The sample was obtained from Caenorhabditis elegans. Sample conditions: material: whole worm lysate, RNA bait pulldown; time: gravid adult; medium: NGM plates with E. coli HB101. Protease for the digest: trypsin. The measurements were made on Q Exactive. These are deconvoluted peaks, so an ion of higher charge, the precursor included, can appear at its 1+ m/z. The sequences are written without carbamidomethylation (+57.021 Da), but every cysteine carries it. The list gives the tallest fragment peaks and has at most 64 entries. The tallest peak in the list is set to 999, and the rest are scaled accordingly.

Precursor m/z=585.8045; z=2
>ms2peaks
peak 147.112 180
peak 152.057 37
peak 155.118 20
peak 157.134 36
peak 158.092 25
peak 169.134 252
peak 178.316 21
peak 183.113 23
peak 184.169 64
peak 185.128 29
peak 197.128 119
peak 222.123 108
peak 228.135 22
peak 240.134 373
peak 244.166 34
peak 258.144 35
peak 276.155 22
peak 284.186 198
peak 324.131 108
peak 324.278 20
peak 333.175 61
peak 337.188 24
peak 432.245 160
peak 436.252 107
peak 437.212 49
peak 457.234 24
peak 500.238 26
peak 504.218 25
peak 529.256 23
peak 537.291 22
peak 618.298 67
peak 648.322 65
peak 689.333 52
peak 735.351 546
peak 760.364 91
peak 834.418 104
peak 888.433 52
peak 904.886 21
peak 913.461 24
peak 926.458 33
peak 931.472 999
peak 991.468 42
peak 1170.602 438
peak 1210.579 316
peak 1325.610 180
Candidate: [-17.0265]-QKPVSTDVGEK, high
Mods: cyclisation to pyroglutamate on the N-terminus
Calculated monoisotopic mass: 1169.5928 Da
Intensity explained: 70%
Backbone bonds with an ion: 8 of 10
Protein: Cell division control protein 42 homolog (cdc-42, Q05062)
Species: Caenorhabditis elegans
Measured neutral mass: 1169.594 Da
Order taken from the database: Q1-K2, T6-D7
Fragment annotation:
y1 147.11
internal PV-CO 169.13
internal PV 197.13
b2-H2O 222.12
b2 240.13
y2-H2O 258.14
y2 276.16
y3 333.18
b3 337.19
y4 432.25
b4 436.25
y9-H2O²⁺ 457.23
internal PVSTD 500.24
y5-H2O 529.26
y6 648.32
y7 735.35
y8 834.42
y9-H2O 913.46
y9 931.47
precursor 1170.60